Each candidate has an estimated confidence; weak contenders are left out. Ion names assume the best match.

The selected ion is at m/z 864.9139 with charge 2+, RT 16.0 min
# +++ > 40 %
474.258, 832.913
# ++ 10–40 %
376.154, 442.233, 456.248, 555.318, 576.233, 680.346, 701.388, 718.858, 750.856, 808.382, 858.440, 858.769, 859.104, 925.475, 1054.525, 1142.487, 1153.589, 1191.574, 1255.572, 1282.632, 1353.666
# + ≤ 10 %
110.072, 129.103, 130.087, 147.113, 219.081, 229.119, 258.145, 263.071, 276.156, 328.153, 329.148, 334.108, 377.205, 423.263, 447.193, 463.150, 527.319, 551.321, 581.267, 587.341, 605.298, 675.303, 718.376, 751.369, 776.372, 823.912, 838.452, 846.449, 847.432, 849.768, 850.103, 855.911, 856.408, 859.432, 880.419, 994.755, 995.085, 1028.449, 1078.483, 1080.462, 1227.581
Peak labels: y1 at 147.11, y2 at 276.16, y3 at 377.21, y4 at 474.26, y5 at 587.34, y6 at 701.39, y7 at 838.45, y8 at 925.48, y9 at 1054.53, y10 at 1153.59, y11 at 1282.63, y12 at 1353.67, y13^2+ at 750.86, b2 at 229.12, b3 at 376.15, b4 at 447.19, b5 at 576.23, b6 at 675.30, b9 at 1028.45, b10 at 1142.49, b11 at 1255.57, y1-H2O at 129.10, y1-NH3 at 130.09, y2-H2O at 258.15, y4-H2O at 456.25, y13-CH4SO^2+ at 718.86, b10-CH4SO at 1078.48, b11-CH4SO at 1191.57, precursor-CH4SO^2+ at 832.91, precursor-H2O^2+ at 855.91, precursor-NH3^2+ at 856.41, internal M(+15.99)A at 219.08, internal DM(+15.99) at 263.07, internal PTE at 328.15, internal DM(+15.99)A at 334.11, internal DM(+15.99)AE at 463.15, Imm-H at 110.07
Interpretation: LDM(+15.99)AEVESHNIPTEK
Assignment confidence: 0.99
Modified residues: oxidation on M3 | Formula: C72H117N19O28S | Calculated monoisotopic mass: 1727.8036 Da | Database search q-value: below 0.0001 | Precursor neutral mass: 1727.813 Da

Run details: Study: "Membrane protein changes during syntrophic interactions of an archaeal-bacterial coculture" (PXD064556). The study covers Nitratidesulfovibrio vulgaris str. Hildenborough and Methanococcus maripaludis S2. Recorded for this sample: material: whole cells; medium: CCMA medium, anaerobic, 37 °C; time: stationary phase. The digestion used trypsin. These are HCD spectra acquired on Orbitrap Exploris 480.